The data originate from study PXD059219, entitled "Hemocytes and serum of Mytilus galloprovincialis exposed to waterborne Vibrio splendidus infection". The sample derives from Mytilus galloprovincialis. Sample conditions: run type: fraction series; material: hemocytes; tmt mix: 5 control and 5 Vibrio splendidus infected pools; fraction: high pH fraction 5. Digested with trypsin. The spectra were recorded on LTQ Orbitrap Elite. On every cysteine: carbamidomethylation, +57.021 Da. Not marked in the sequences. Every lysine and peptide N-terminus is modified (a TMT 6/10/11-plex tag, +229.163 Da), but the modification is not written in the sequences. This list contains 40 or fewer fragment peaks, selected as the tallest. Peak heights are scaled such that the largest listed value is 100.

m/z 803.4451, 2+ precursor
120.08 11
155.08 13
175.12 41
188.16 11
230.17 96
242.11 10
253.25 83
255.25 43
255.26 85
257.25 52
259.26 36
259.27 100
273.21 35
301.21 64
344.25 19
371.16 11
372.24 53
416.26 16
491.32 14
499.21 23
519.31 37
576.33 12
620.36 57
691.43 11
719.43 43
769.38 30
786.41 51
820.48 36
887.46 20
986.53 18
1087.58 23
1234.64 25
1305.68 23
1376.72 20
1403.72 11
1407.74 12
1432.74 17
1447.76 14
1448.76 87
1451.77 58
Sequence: AAFTVTPGSEQIR
Estimated probability: 99%
Modified residues: only the fixed ones
Formula: C68[13C]4H117N18[15N]O22
Calculated mass: 1604.8725 Da
Error: +2.0 ppm
Intensity explained: 55%
Bonds covered: 8 of 12
Protein's organism: Mytilus galloprovincialis
Measured neutral mass: 1604.876 Da
Order not fixed by the main ion series: P7-E10, Q11-I12
Fragment matches:
230.17	cleaved tag
301.21	b1
620.36	b4
372.24	b2
786.41	y7
719.43	b5
175.12	y1
519.31	b3
820.48	b6
273.21	a1
769.38	y7-17
1234.64	y11
1087.58	y10
1305.68	y12
499.21	internal-PGSEQ
887.46	y8
344.25	a2
986.53	y9
416.26	y3
491.32	a3
155.08	internal-PG
120.08	imm F
691.43	a5
371.16	internal-PGSE
242.11	internal-PGS